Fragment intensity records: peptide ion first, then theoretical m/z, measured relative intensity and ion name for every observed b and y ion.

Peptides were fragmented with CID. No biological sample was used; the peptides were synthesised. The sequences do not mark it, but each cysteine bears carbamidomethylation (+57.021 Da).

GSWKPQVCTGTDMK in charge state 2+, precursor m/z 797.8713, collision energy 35
278.153 : 7 y2
331.140 : 1 b3
392.211 : 1 b7(2+)
393.180 : 2 y3
406.667 : 1 y7(2+)
456.202 : 1 y8(2+)
459.235 : 2 b4
472.226 : 1 b8(2+)
494.228 : 1 y4
520.231 : 1 y9(2+)
551.249 : 2 y5
551.261 : 2 b10(2+)
556.288 : 1 b5
568.757 : 1 y10(2+)
632.805 : 7 y11(2+)
652.297 : 2 y6
659.298 : 1 b12(2+)
684.346 : 2 b6
724.818 : 1 b13(2+)
725.844 : 4 y12(2+)
769.361 : 3 y13(2+)
783.415 : 5 b7
812.328 : 5 y7
911.396 : 3 y8
943.445 : 2 b8
1039.455 : 2 y9
1044.493 : 2 b9
1101.515 : 1 b10
1136.507 : 100 y10
1202.562 : 2 b11
1264.602 : 2 y11
1317.589 : 19 b12
1448.630 : 6 b13
1450.682 : 1 y12

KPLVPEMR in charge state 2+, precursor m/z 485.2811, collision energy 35
175.119 : 10 y1
226.155 : 14 b2
266.631 : 3 y4(2+)
268.184 : 1 b5(2+)
306.159 : 17 y2
316.165 : 2 y5(2+)
332.705 : 1 b6(2+)
339.239 : 9 b3
398.225 : 5 b7(2+)
421.234 : 82 y7(2+)
438.307 : 32 b4
532.255 : 100 y4
535.360 : 2 b5
631.323 : 43 y5
664.403 : 11 b6
744.407 : 35 y6
795.443 : 9 b7
841.460 : 83 y7

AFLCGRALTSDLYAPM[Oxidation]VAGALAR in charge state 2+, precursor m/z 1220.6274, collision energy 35
359.240 : 1 y3
430.277 : 1 y4
487.299 : 2 y5
492.228 : 1 b4
549.249 : 1 b5
558.336 : 3 y6
568.300 : 1 y11(2+)
596.793 : 1 b11(2+)
624.842 : 1 y12(2+)
653.335 : 1 b12(2+)
657.404 : 3 y7
705.350 : 5 b6
734.866 : 1 b13(2+)
776.387 : 2 b7
776.395 : 2 y15(2+)
804.440 : 1 y8
818.911 : 1 b15(2+)
868.456 : 1 y17(2+)
889.471 : 2 b8
892.429 : 3 b16(2+)
901.492 : 7 y9
946.507 : 3 y18(2+)
972.530 : 4 y10
977.482 : 1 b18(2+)
990.519 : 2 b9
1005.992 : 1 b19(2+)
1041.511 : 1 b20(2+)
1055.033 : 1 y20(2+)
1077.551 : 2 b10
1098.053 : 2 b21(2+)
1111.575 : 1 y21(2+)
1133.572 : 1 b22(2+)
1135.593 : 5 y11
1185.109 : 53 y22(2+)
1192.578 : 100 b11
1248.677 : 32 y12
1305.662 : 5 b12
1363.704 : 3 y13
1450.736 : 1 y14
1468.725 : 4 b13
1539.762 : 8 b14
1551.784 : 1 y15
1636.815 : 1 b15
1664.868 : 1 y16
1735.905 : 1 y17
1783.851 : 1 b16
1882.919 : 1 b17
1892.006 : 1 y18
1949.027 : 1 y19
1953.956 : 1 b18

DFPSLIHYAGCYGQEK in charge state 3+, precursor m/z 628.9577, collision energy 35
231.121 : 1 y4(2+)
263.103 : 7 b2
276.155 : 1 y2
360.155 : 1 b3
392.668 : 1 y6(2+)
404.214 : 1 y3
405.711 : 1 b7(2+)
421.179 : 1 y7(2+)
447.187 : 1 b4
461.235 : 1 y4
487.243 : 1 b8(2+)
522.761 : 3 b9(2+)
538.229 : 1 y9(2+)
551.272 : 1 b10(2+)
560.271 : 1 b5
606.759 : 4 y10(2+)
624.299 : 1 y5
663.301 : 5 y11(2+)
673.356 : 1 b6
712.819 : 1 b12(2+)
719.843 : 2 y12(2+)
741.330 : 1 b13(2+)
763.359 : 5 y13(2+)
784.329 : 1 y6
805.359 : 1 b14(2+)
810.414 : 1 b7
811.885 : 100 y14(2+)
841.351 : 3 y7
869.880 : 1 b15(2+)
885.419 : 1 y15(2+)
912.388 : 1 y8
973.478 : 6 b8
1044.515 : 1 b9
1075.451 : 1 y9
1101.536 : 1 b10
1261.567 : 1 b11
1325.594 : 1 y11

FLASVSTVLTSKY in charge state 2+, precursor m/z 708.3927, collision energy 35
261.160 : 21 b2
310.176 : 10 y2
332.197 : 12 b3
397.208 : 17 y3
406.232 : 1 y7(2+)
419.229 : 9 b4
498.256 : 51 y4
499.282 : 7 y9(2+)
518.297 : 33 b5
578.316 : 2 y11(2+)
605.329 : 8 b6
611.340 : 41 y5
617.856 : 100 b12(2+)
634.858 : 2 y12(2+)
805.445 : 21 b8
811.456 : 20 y7
898.488 : 90 y8
918.529 : 26 b9
997.556 : 20 y9
1019.577 : 20 b10
1084.589 : 33 y10
1106.609 : 14 b11
1155.626 : 67 y11
1234.704 : 48 b12
1268.710 : 1 y12

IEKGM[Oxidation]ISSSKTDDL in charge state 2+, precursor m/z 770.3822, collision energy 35
243.134 : 2 b2
247.129 : 1 y2
362.156 : 1 y3
371.229 : 3 b3
383.185 : 1 y7(2+)
428.250 : 2 b4
463.203 : 2 y4
483.243 : 2 y9(2+)
539.284 : 3 b10(2+)
556.761 : 1 y10(2+)
575.286 : 10 b5
585.271 : 1 y11(2+)
589.808 : 10 b11(2+)
591.298 : 8 y5
647.321 : 35 b12(2+)
649.319 : 69 y12(2+)
678.330 : 10 y6
688.370 : 20 b6
704.835 : 100 b13(2+)
713.840 : 29 y13(2+)
765.362 : 1 y7
775.402 : 1 b7
852.395 : 34 y8
862.434 : 4 b8
949.466 : 6 b9
965.479 : 12 y9
1077.561 : 14 b10
1112.514 : 5 y10
1169.535 : 25 y11
1178.609 : 1 b11
1293.635 : 1 b12
1297.630 : 4 y12

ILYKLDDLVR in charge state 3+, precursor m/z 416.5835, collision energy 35
137.597 : 1 y2(2+)
175.119 : 1 y1
194.139 : 1 y3(2+)
227.175 : 8 b2
251.653 : 1 y4(2+)
259.670 : 1 b4(2+)
274.187 : 1 y2
309.166 : 1 y5(2+)
316.213 : 1 b5(2+)
365.708 : 1 y6(2+)
373.726 : 1 b6(2+)
387.271 : 1 y3
390.239 : 1 b3
429.756 : 1 y7(2+)
431.239 : 1 b7(2+)
487.781 : 1 b8(2+)
502.298 : 2 y4
511.287 : 100 y8(2+)
518.334 : 1 b4
537.316 : 1 b9(2+)
567.830 : 23 y9(2+)
617.325 : 1 y5
631.418 : 1 b5
730.409 : 2 y6
746.445 : 1 b6
858.504 : 1 y7
861.472 : 1 b7
974.556 : 1 b8

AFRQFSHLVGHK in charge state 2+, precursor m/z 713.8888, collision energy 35
219.113 : 1 b2
284.172 : 5 y2
341.193 : 13 y3
345.706 : 1 y6(2+)
369.190 : 1 b6(2+)
375.214 : 7 b3
389.222 : 1 y7(2+)
437.720 : 4 b7(2+)
440.262 : 15 y4
462.756 : 1 y8(2+)
494.262 : 13 b8(2+)
503.272 : 4 b4
543.796 : 11 b9(2+)
553.346 : 10 y5
572.307 : 13 b10(2+)
604.836 : 4 y10(2+)
640.836 : 55 b11(2+)
650.341 : 100 b5
678.370 : 6 y11(2+)
690.405 : 11 y6
737.373 : 9 b6
777.437 : 7 y7
874.432 : 17 b7
924.505 : 4 y8
987.516 : 31 b8
1052.564 : 5 y9
1086.584 : 65 b9
1143.606 : 32 b10
1208.665 : 1 y10
1280.665 : 5 b11
1355.733 : 1 y11

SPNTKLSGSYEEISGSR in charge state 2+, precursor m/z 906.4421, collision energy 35
262.151 : 1 y2
299.135 : 1 b3
319.172 : 2 y3
393.211 : 1 b8(2+)
400.183 : 8 b4
406.204 : 9 y4
514.238 : 1 y9(2+)
518.259 : 1 b10(2+)
519.289 : 9 y5
528.278 : 11 b5
542.749 : 1 y10(2+)
586.265 : 1 y11(2+)
641.362 : 20 b6
647.302 : 1 b12(2+)
648.331 : 12 y6
703.844 : 1 b13(2+)
706.854 : 9 y13(2+)
728.394 : 16 b7
747.360 : 1 b14(2+)
757.378 : 31 y14(2+)
777.374 : 8 y7
785.415 : 5 b8
814.400 : 30 y15(2+)
819.386 : 1 b16(2+)
862.926 : 7 y16(2+)
872.447 : 5 b9
940.437 : 12 y8
1027.469 : 13 y9
1035.510 : 4 b10
1084.491 : 48 y10
1164.553 : 5 b11
1171.523 : 100 y11
1284.607 : 85 y12
1293.596 : 5 b12
1406.680 : 7 b13
1412.702 : 14 y13
1493.712 : 2 b14
1513.749 : 10 y14
1550.733 : 1 b15
1627.792 : 3 y15
1637.765 : 1 b16
1724.845 : 1 y16

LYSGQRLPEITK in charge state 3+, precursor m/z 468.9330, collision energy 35
147.113 : 1 y1
181.126 : 1 y3(2+)
245.647 : 1 y4(2+)
248.160 : 1 y2
277.155 : 18 b2
294.174 : 1 y5(2+)
353.188 : 1 b6(2+)
361.245 : 1 y3
364.187 : 1 b3
409.730 : 3 b7(2+)
421.208 : 1 b4
428.766 : 1 y7(2+)
490.287 : 1 y4
492.795 : 1 y8(2+)
521.306 : 6 y9(2+)
522.777 : 1 b9(2+)
549.267 : 1 b5
564.822 : 100 y10(2+)
579.319 : 1 b10(2+)
587.340 : 7 y5
629.843 : 1 b11(2+)
646.354 : 26 y11(2+)
700.424 : 1 y6
705.368 : 1 b6
818.452 : 1 b7

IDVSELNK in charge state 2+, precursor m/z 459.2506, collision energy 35
147.113 : 1 y1
229.118 : 35 b2
261.156 : 3 y2
328.187 : 11 b3
345.195 : 3 y6(2+)
374.240 : 5 y3
402.709 : 1 y7(2+)
415.219 : 3 b4
503.282 : 7 y4
544.261 : 4 b5
590.314 : 48 y5
657.345 : 3 b6
689.383 : 100 y6
771.388 : 2 b7
804.410 : 24 y7

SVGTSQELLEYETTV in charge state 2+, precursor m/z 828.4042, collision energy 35
320.182 : 12 y3
345.177 : 3 b4
432.209 : 2 b5
449.224 : 13 y4
560.267 : 3 b6
612.288 : 100 y5
689.310 : 15 b7
741.330 : 84 y6
802.394 : 15 b8
854.414 : 34 y7
915.478 : 20 b9
967.498 : 10 y8
1044.521 : 26 b10
1096.541 : 11 y9
1207.584 : 13 b11
1224.599 : 2 y10
1336.627 : 13 b12
1437.674 : 7 b13
1538.722 : 1 b14